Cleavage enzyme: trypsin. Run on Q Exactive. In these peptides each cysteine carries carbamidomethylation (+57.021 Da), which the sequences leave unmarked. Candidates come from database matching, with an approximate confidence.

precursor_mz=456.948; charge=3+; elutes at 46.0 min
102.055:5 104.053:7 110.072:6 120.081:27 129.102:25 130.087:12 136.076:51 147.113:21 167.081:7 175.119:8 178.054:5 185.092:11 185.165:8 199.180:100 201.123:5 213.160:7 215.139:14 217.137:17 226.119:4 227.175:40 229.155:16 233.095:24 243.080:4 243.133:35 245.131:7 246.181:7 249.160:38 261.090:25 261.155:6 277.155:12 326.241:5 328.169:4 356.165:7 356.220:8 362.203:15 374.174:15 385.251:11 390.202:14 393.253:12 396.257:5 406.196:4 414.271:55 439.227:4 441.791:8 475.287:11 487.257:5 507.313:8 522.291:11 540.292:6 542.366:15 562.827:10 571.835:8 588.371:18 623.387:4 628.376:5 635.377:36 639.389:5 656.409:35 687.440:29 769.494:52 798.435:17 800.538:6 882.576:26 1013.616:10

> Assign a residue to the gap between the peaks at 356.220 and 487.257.
The peaks are 131.037 apart, matching methionine (M) with residue mass 131.040.

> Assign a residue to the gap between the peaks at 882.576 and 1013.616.
The difference is 131.040, which corresponds to methionine (M), residue mass 131.040.

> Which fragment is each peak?
mz,ion
199.180,a2
414.271,y4
769.494,y7
227.175,b2
656.409,y6
243.133,LE internal
882.576,y8
261.090,EM internal
129.102,y1-H2O
233.095,EM-CO internal
147.113,y1
217.137,MI-CO internal
374.174,LEM internal
542.366,y5
215.139,LE-CO internal
130.087,y1-NH3
385.251,y7^2
1013.616,y9
562.827,y10-H2O^2
507.313,y9^2
441.791,y8^2
571.835,y10^2
356.220,b3
104.053,immonium M
356.165,LEM-H2O internal
245.131,MI internal
102.055,immonium E
487.257,b4
396.257,y4-H2O
628.376,y11^2
639.389,y6-NH3
243.080,EM-H2O internal

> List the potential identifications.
{"LLEMILNKPGLK": 0.99}

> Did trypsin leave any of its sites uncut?
No site was missed.

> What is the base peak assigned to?
m/z 199.180 corresponds to a2, i.e. the first 2 residues (LL), charge 1+, minus CO.

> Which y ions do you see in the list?
y1, y4, y5, y6, y7, y8, y9, y10 and y11.